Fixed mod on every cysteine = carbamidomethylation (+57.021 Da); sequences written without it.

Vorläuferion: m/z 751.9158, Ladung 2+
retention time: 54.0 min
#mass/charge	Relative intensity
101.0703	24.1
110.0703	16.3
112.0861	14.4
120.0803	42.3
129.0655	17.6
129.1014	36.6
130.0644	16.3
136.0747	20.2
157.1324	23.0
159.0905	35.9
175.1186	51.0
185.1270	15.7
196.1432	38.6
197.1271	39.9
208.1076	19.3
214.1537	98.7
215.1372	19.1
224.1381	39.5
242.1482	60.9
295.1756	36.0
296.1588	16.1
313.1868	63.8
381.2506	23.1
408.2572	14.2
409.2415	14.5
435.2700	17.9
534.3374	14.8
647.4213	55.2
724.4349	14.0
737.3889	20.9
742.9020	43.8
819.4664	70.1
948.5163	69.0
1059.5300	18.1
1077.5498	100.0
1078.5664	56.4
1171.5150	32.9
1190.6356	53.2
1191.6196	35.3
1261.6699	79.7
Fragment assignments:
175.1186 → y1 +R
435.2700 → y3 +LF
534.3374 → y4 +V
647.4213 → y5 +L
819.4664 → y7 +GD
948.5163 → y8 +E
1077.5498 → y9 +E
1190.6356 → y10 +I
1261.6699 → y11 +A
242.1482 → b2 +QL
313.1868 → b3 +A
1059.5300 → y9-18
224.1381 → b2-18
295.1756 → b3-18
296.1588 → b3-17
408.2572 → b4-18
409.2415 → b4-17
101.0703 → a1
214.1537 → a2
742.9020 → prec-18^2
157.1324 → internal-LA-28
185.1270 → internal-LA
112.0861 → immonium R-17
120.0803 → immonium F
Proposed peptides: {"QLAIEEGDLVLFR": "99%"}
Molecular formula: C68H111N17O21
Calculated mass: 1501.8140 Da
Share of listed intensity explained: 70%
Stretches of unproven order: Q1-L2, G7-D8, L11-F12

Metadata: Proteolysis: trypsin. Instrument = Q Exactive HF-X.